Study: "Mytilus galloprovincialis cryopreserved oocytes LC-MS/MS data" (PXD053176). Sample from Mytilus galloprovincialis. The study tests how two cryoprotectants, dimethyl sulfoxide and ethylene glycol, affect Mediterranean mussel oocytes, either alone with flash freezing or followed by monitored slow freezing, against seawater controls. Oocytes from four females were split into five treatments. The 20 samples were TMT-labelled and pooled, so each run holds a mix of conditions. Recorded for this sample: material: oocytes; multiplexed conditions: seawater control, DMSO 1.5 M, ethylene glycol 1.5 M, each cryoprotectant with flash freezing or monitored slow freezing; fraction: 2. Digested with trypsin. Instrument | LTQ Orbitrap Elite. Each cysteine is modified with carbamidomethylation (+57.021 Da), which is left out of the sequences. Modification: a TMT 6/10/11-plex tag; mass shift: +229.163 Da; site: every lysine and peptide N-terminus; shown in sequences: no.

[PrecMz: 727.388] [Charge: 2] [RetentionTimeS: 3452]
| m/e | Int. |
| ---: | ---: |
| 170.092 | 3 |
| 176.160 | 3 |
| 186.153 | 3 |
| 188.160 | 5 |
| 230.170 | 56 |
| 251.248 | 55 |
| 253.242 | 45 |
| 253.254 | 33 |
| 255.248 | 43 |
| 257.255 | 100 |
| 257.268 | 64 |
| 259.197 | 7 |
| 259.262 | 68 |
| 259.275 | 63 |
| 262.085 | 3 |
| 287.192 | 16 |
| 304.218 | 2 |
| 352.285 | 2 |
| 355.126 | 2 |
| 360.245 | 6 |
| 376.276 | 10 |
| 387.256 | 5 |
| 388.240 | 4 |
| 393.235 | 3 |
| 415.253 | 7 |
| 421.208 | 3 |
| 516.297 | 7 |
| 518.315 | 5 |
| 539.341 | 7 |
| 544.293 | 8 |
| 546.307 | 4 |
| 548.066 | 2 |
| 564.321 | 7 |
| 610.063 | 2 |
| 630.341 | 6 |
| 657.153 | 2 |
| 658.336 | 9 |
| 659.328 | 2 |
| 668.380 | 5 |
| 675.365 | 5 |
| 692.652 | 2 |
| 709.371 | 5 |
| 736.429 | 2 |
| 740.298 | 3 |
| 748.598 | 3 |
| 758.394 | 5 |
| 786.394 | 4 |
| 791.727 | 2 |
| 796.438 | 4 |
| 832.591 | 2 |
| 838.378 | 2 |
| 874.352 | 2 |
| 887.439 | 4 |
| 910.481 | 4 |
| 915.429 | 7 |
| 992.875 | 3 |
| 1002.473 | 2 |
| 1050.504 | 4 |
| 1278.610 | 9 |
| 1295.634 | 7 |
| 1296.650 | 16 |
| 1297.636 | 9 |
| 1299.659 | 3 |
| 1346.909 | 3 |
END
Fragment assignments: y1 376.276 | y2 539.341 | y3 668.380 | y4 796.438 | y5 910.481 | b1 287.192 | b2 415.253 | b3 544.293 | b4 658.336 | b5 786.394 | b6 915.429 | a1 259.197 | a2 387.256 | a3 516.297 | a4 630.341 | a5 758.394 | a6 887.439 | intact tag 230.170
Proposed sequence: GQENQEYK [90%]
Mods: only the fixed ones
Elemental formula: C57[13C]8H102N14[15N]2O21
Theoretical neutral mass: 1452.7615 Da
Explained intensity: 22%
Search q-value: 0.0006
Protein match: Epidermal growth factor receptor kinase substrate 8 (MGAL_10B049922, A0A8B6GM96)
Protein positions: 548-555
Species: Mytilus galloprovincialis
Neutral mass: 1452.761 Da